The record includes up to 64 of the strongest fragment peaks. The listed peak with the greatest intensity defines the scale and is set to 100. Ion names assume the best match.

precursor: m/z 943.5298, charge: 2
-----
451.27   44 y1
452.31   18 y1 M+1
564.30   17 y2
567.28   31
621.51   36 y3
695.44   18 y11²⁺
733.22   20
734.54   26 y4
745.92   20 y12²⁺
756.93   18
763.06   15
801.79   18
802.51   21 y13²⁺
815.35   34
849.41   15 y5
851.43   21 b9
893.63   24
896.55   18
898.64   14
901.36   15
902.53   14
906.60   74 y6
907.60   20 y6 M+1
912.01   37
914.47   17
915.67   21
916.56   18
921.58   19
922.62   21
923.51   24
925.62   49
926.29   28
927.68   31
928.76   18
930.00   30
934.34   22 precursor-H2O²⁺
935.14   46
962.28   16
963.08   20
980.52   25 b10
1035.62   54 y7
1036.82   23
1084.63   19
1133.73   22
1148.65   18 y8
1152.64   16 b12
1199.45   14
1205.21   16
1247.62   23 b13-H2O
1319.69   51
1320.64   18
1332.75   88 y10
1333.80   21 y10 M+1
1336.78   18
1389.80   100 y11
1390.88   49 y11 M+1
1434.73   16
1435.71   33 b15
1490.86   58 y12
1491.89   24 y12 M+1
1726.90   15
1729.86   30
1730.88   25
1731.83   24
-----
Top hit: GPQITGPSLEGDLGLK(tmtpro)
Match confidence: 0.99
Elemental formula: C77[13C]7H141N19[15N]2O27; Calculated mass: 1885.0481 Da; Error: -1.6 ppm; Matched intensity: 49%; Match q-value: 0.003; Source protein: Neuroblast differentiation-associated protein AHNAK (AHNAK, Q09666); Observed mass: 1885.045 Da

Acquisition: The sample is from Homo sapiens. Recorded for this sample: strain: HEK293A; material: cells; extract: streptavidin pulldown of biotinylated proteins; multiplexed conditions: Galphaq(Q209L)-TurboID, Galphaq(wild type)-TurboID, TurboID-CaaX control. Digestion enzyme: trypsin. These are CID spectra acquired on Orbitrap Fusion. Expect fragment mass errors of up to 0.5 m/z.